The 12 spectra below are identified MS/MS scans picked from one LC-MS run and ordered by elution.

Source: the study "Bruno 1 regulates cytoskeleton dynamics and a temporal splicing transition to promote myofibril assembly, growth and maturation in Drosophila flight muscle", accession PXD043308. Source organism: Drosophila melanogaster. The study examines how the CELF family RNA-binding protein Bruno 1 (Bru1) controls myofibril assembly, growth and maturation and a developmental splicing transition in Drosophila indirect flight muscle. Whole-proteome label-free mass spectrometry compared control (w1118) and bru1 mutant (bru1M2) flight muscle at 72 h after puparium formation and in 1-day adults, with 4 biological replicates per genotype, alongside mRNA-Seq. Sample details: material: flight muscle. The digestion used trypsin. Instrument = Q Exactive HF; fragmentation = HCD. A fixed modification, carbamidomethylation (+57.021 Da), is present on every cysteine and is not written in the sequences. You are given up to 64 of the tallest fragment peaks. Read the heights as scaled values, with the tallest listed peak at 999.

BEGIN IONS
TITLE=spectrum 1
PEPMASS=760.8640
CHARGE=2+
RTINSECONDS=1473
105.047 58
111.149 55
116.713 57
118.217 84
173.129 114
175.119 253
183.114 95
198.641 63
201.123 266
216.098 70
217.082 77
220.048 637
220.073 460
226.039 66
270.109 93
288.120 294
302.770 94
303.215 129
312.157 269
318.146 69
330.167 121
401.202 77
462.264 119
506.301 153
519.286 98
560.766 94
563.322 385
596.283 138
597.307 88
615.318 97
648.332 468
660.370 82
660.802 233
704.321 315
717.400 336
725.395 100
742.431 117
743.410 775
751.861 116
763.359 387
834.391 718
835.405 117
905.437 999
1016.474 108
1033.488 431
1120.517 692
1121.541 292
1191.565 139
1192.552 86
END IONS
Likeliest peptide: ISEAEQQSELMQK (confidence 0.95)
Monoisotopic mass: 1519.7188 Da
Matched intensity: 32%
Fragment matches: a2 = 173.129, b2-H2O = 183.114, b2 = 201.123, int. SEA-H2O = 270.109, int. SEA = 288.120, b3-H2O = 312.157, b3 = 330.167, b4 = 401.202, y4 = 519.286, y9(2+) = 560.766, y10(2+) = 596.283, y5 = 648.332, y11(2+) = 660.802, y12(2+) = 704.321, precursor-H2O(2+) = 751.861, y9 = 1120.517, y10 = 1191.565

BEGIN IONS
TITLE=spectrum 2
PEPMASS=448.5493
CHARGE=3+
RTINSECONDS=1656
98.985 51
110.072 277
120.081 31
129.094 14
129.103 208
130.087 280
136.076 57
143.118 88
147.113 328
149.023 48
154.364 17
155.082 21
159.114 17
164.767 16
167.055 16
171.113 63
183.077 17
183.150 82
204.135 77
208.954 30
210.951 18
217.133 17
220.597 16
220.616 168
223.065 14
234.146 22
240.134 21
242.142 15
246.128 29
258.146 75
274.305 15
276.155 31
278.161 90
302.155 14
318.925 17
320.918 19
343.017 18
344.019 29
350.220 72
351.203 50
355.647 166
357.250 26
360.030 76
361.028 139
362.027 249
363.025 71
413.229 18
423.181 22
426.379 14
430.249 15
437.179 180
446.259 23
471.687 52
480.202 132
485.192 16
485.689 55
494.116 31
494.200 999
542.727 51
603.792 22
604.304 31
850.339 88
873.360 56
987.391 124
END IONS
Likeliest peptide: HGDREDYNPIK (confidence 0.99)
Monoisotopic mass: 1342.6266 Da
Matched intensity: 54%
Fragment matches: immonium H = 110.072, y1-H2O = 129.103, y1-NH3 = 130.087, immonium Y = 136.076, y1 = 147.113, b6(2+) = 355.647, y3 = 357.250, b7(2+) = 437.179, b8-H2O(2+) = 485.192, b8-NH3(2+) = 485.689, b8(2+) = 494.200, b9(2+) = 542.727, y10(2+) = 603.792, b8 = 987.391

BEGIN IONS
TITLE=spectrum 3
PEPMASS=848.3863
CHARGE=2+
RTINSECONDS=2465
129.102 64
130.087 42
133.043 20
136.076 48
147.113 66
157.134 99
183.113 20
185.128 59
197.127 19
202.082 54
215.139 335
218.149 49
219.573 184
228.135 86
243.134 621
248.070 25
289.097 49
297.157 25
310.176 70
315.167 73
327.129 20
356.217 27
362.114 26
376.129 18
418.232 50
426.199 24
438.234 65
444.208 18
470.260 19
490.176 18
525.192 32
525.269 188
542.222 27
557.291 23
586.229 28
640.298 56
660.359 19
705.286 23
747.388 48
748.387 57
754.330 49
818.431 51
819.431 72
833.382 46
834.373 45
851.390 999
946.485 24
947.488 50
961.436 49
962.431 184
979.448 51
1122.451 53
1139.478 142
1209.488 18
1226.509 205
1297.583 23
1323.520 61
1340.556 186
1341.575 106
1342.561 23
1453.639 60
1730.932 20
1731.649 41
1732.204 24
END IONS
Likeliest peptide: LEINSCQPNDSGAYK (confidence 0.99)
Monoisotopic mass: 1694.7570 Da
Matched intensity: 78%
Fragment matches: y1-H2O = 129.102, y1-NH3 = 130.087, immonium C(cam) = 133.043, immonium Y = 136.076, y1 = 147.113, int. NS = 202.082, a2 = 215.139, int. IN = 228.135, b2 = 243.134, int. SC = 248.070, int. CQ = 289.097, int. INS-H2O = 297.157, y2 = 310.176, int. INS = 315.167, int. PND = 327.129, b3 = 356.217, int. NSC = 362.114, int. SCQ = 376.129, y8(2+) = 426.199, y4 = 438.234, int. EINS = 444.208, b4 = 470.260, y5 = 525.269, int. PNDSGA = 542.222, b5 = 557.291, y6 = 640.298, y7 = 754.330, y8-H2O = 833.382, y8 = 851.390, y9-H2O = 961.436, y9-NH3 = 962.431, y9 = 979.448, y10-NH3 = 1122.451, y10 = 1139.478, y11-NH3 = 1209.488, y11 = 1226.509, y12-NH3 = 1323.520, y12 = 1340.556, y13 = 1453.639

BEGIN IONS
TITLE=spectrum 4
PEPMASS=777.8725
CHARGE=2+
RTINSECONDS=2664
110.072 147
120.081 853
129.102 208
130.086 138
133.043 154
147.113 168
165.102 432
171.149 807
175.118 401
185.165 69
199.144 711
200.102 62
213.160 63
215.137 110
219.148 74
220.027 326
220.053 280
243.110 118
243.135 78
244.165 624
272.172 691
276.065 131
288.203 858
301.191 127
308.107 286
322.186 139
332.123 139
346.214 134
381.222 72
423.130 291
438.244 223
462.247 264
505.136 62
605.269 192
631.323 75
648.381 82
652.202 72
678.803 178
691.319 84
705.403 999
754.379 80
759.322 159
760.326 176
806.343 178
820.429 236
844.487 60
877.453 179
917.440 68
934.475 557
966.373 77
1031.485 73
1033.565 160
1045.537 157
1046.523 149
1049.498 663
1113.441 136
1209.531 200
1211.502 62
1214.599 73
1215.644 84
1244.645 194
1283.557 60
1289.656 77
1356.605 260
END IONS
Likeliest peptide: VVFCDGGDGPLGHPK (confidence 0.99)
Monoisotopic mass: 1553.7297 Da
Matched intensity: 57%
Fragment matches: immonium H = 110.072, immonium F = 120.081, y1-H2O = 129.102, y1-NH3 = 130.086, immonium C(cam) = 133.043, y1 = 147.113, a2 = 171.149, b2 = 199.144, y2 = 244.165, int. CD = 276.065, int. FC = 308.107, b3 = 346.214, y3 = 381.222, int. FCD = 423.130, y4 = 438.244, y12(2+) = 605.269, y6 = 648.381, y13(2+) = 678.803, y7 = 705.403, y8 = 820.429, y9 = 877.453, y10-NH3 = 917.440, y10 = 934.475, y11-H2O = 1031.485, y11 = 1049.498, y12 = 1209.531, y13 = 1356.605

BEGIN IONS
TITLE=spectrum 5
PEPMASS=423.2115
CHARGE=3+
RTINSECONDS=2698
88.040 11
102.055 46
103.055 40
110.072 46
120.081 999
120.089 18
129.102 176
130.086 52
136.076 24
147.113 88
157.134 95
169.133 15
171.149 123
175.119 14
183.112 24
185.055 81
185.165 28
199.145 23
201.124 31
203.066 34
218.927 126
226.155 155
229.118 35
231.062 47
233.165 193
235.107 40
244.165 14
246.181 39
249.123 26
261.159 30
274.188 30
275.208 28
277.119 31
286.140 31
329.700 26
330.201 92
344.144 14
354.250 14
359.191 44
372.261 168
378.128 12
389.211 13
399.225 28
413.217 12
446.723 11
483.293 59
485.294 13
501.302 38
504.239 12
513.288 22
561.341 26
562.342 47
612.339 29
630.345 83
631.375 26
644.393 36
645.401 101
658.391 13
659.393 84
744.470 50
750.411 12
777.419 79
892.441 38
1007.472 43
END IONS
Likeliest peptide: FLDDFEEPKK (confidence 0.99)
Monoisotopic mass: 1266.6132 Da
Matched intensity: 64%
Fragment matches: immonium D = 88.040, immonium E = 102.055, immonium F = 120.081, y1-H2O = 129.102, y1-NH3 = 130.086, y1 = 147.113, int. LD-CO = 201.124, int. DD-CO = 203.066, int. PK = 226.155, int. LD = 229.118, int. DD = 231.062, a2 = 233.165, int. FE-CO = 249.123, b2 = 261.159, y2 = 275.208, int. FE = 277.119, int. LDD = 344.144, y3-H2O = 354.250, y3 = 372.261, int. DDF = 378.128, y6(2+) = 389.211, y7(2+) = 446.723, y4-H2O = 483.293, y4 = 501.302, y8(2+) = 504.239, y5-H2O = 612.339, y5 = 630.345, y6 = 777.419, y7 = 892.441, y8 = 1007.472

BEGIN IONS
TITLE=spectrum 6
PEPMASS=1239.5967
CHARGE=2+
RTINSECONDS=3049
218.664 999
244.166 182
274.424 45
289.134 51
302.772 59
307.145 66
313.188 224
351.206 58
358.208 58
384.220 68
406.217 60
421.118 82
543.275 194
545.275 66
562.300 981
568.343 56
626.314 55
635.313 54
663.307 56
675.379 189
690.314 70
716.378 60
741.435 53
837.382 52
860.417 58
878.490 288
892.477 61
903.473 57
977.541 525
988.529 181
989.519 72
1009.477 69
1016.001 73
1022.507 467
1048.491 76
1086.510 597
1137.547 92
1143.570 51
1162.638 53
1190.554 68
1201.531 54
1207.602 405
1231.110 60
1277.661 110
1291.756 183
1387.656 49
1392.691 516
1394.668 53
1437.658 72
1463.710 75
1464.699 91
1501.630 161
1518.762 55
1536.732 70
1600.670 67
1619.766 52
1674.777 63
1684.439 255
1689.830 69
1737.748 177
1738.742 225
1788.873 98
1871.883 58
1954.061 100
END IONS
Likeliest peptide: VVNAPIFHVNADDPEAVM[Oxidation]HVCK (confidence 0.99)
Monoisotopic mass: 2477.1832 Da
Matched intensity: 48%
Fragment matches: y2-H2O = 289.134, y2 = 307.145, b3 = 313.188, b4 = 384.220, y3 = 406.217, y4 = 543.275, y5-CH4SO = 626.314, y5 = 690.314, b7 = 741.435, y7 = 860.417, b8 = 878.490, b9 = 977.541, y9-CH4SO = 1022.507, y9 = 1086.510, b11 = 1162.638, y10 = 1201.531, precursor-CH4SO(2+) = 1207.602, b12 = 1277.661, b13 = 1392.691, y13 = 1501.630, b16 = 1689.830, y15 = 1737.748, y15+i = 1738.742, b17 = 1788.873

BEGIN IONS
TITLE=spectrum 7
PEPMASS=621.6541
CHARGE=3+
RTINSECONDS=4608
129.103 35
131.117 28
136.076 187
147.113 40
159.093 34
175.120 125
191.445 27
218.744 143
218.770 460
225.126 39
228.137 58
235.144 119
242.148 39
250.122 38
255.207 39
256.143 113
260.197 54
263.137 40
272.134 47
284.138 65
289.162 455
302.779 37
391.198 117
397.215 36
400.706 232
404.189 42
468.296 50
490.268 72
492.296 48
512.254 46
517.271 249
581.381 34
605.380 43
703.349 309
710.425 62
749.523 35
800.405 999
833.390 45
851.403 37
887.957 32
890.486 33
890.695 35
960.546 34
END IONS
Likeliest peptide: YVQVMTEVLPWLDNR (confidence 0.99)
Monoisotopic mass: 1861.9397 Da
Matched intensity: 69%
Fragment matches: immonium Y = 136.076, immonium W = 159.093, y1 = 175.120, a2 = 235.144, int. PW-CO = 256.143, b2 = 263.137, y2-NH3 = 272.134, int. PW = 284.138, y2 = 289.162, b3 = 391.198, y6(2+) = 400.706, y3 = 404.189, b4 = 490.268, int. PWLD = 512.254, y4 = 517.271, y5 = 703.349, y6 = 800.405, b7-H2O = 833.390, b7 = 851.403

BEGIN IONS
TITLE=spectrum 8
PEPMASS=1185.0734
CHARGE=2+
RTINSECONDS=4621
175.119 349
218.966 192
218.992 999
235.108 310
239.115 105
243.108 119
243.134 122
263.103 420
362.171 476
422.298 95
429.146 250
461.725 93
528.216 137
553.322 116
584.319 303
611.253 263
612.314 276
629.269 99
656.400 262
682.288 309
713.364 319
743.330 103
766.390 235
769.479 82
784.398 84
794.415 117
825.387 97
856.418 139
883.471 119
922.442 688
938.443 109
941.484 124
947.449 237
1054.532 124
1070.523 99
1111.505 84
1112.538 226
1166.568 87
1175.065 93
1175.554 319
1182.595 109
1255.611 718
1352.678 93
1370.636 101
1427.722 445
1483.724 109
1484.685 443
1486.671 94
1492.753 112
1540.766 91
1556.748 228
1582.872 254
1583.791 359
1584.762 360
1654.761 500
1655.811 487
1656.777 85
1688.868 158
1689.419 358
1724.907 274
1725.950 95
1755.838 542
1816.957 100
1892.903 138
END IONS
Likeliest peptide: [Gln->pyro-Glu]-QMDAVTAIGM[Oxidation]GLQGSLEDQLHR (confidence 0.90)
Monoisotopic mass: 2368.1151 Da
Matched intensity: 15%
Fragment matches: y1 = 175.119, b4 = 429.146, b5 = 528.216, y4 = 553.322, b6-H2O = 611.253, b6 = 629.269, b7-H2O = 682.288, y9 = 1054.532, y10 = 1182.595, y12 = 1352.678, y14-CH4SO = 1492.753, y14 = 1556.748

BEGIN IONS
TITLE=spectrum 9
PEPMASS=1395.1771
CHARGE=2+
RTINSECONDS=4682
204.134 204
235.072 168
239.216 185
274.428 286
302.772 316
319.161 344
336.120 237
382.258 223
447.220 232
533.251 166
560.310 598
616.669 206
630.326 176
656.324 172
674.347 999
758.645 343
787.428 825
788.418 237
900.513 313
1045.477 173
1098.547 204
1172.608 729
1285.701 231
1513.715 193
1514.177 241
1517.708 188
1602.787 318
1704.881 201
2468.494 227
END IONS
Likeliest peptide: TSM[Oxidation]LTFFNQTSDDLGNTILNLQDGK (confidence 0.90)
Monoisotopic mass: 2788.3225 Da
Matched intensity: 58%
Fragment matches: y2 = 204.134, y3 = 319.161, b3 = 336.120, y4 = 447.220, y5 = 560.310, y6-H2O = 656.324, y6 = 674.347, y7 = 787.428, y8 = 900.513, y11 = 1172.608, y12 = 1285.701, y15 = 1602.787

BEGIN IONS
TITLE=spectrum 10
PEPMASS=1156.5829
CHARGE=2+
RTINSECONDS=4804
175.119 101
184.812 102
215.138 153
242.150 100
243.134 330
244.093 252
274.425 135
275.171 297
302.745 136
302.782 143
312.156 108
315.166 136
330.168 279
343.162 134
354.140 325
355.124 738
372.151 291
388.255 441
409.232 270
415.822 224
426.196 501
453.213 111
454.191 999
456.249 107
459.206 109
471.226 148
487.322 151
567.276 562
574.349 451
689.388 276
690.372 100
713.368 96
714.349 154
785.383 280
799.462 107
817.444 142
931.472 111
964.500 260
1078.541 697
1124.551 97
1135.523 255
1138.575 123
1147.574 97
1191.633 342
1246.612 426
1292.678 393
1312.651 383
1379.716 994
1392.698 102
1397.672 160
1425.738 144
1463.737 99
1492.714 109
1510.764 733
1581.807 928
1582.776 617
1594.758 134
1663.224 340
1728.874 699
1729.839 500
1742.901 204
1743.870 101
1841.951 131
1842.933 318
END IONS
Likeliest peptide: QAGDVLFAMSTLNFQDSVLGAK (confidence 0.99)
Monoisotopic mass: 2311.1518 Da
Matched intensity: 62%
Fragment matches: int. TL = 215.138, int. LGA = 242.150, int. QD = 244.093, y3 = 275.171, int. AGDV = 343.162, b4-H2O = 354.140, b4-NH3 = 355.124, b4 = 372.151, y4 = 388.255, b5-H2O = 453.213, b5-NH3 = 454.191, b5 = 471.226, y5 = 487.322, b6-NH3 = 567.276, y6 = 574.349, y7 = 689.388, y13(2+) = 690.372, b7-H2O = 713.368, b7-NH3 = 714.349, b8-NH3 = 785.383, y8 = 817.444, y9 = 964.500, y10 = 1078.541, precursor-H2O(2+) = 1147.574, y11 = 1191.633, y12 = 1292.678, y13 = 1379.716, y14 = 1510.764, y15 = 1581.807, y16 = 1728.874, y17 = 1841.951

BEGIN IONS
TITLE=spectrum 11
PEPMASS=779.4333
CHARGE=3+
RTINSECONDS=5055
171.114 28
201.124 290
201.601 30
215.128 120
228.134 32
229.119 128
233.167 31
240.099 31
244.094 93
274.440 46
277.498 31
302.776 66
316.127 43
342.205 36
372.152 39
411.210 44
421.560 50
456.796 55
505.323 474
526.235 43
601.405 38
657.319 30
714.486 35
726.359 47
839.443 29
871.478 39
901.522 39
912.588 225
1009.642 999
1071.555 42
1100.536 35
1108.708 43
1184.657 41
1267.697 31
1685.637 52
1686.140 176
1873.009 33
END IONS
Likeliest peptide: EWIDLSLNEQVPPTLLLLSR (confidence 0.90)
Monoisotopic mass: 2335.2787 Da
Matched intensity: 76%
Fragment matches: int. LS = 201.124, int. LN = 228.134, int. ID = 229.119, int. NE = 244.094, b2 = 316.127, int. IDL = 342.205, int. NEQ = 372.152, b3-H2O = 411.210, y8(2+) = 456.796, y9(2+) = 505.323, b4-H2O = 526.235, y5 = 601.405, b5 = 657.319, y6 = 714.486, b6-H2O = 726.359, b7-H2O = 839.443, y8 = 912.588, y9 = 1009.642, b9 = 1100.536, y10 = 1108.708

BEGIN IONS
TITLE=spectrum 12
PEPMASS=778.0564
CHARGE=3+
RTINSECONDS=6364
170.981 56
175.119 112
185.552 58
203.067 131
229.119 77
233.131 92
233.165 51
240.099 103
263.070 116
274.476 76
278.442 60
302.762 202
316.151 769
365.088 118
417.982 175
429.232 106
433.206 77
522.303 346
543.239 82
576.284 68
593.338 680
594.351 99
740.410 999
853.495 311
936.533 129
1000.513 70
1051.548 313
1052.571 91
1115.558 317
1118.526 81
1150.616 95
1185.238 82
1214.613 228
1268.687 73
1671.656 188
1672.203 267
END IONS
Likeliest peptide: SDLLFGVEQEVDM[Oxidation]IFASFIR (confidence 0.99)
Monoisotopic mass: 2331.1457 Da
Matched intensity: 72%
Fragment matches: y1 = 175.119, b2 = 203.067, int. DL = 229.119, int. DM[Oxidation] = 263.070, b3 = 316.151, b4 = 429.232, int. FGVE = 433.206, y4 = 522.303, y5 = 593.338, y6 = 740.410, y7 = 853.495, y8-CH4SO = 936.533, y8 = 1000.513, y9-CH4SO = 1051.548, y9 = 1115.558, b10 = 1118.526, y10-CH4SO = 1150.616, y10 = 1214.613